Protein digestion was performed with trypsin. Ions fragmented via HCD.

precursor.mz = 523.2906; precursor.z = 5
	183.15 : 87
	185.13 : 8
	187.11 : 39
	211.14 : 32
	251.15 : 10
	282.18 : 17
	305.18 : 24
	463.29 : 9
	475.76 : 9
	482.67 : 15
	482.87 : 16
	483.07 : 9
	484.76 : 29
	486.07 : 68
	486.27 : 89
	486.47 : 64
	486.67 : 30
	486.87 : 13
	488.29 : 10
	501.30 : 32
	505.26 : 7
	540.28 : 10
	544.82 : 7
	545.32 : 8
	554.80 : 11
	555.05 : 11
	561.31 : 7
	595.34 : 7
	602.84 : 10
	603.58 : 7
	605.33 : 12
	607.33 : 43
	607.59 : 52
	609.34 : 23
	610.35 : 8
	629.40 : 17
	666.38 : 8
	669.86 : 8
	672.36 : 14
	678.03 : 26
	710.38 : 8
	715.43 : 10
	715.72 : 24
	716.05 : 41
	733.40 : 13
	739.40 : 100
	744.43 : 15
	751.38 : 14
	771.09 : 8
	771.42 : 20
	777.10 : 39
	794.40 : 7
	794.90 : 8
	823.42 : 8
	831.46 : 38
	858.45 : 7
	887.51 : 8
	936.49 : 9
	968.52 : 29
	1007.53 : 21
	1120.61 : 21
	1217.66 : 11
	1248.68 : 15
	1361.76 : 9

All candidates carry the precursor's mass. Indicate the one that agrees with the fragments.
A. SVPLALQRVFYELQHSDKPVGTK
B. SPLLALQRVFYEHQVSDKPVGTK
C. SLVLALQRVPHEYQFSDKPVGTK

A = SVPLALQRVFYELQHSDKPVGTK. A count of matched b and y ions gives 16 for A, 6 for B and 7 for C.

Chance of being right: 99%
Fragment assignments: y19(3+) (739.40); y21(5+) isotope (486.27); y21(5+) (486.07); y21(5+) 2nd isotope (486.47); y18(3+) isotope (716.05); b2 (187.11); y20(3+) (777.10); y8 (831.46); y5 (501.30); y21(5+) 3rd isotope (486.67); y9 (968.52); y9(2+) (484.76); y17(3+) (678.03); y3 (305.18); y18(3+) (715.72); y17-H2O(2+) (1007.53); y6 (629.40); internal PLA (282.18); y7 (744.43); y13(2+) (751.38); y11(2+) (605.33); y10-NH3(2+) (540.28); y5(2+) (251.15); y9-H2O(2+) (475.76); y12(2+) (669.86)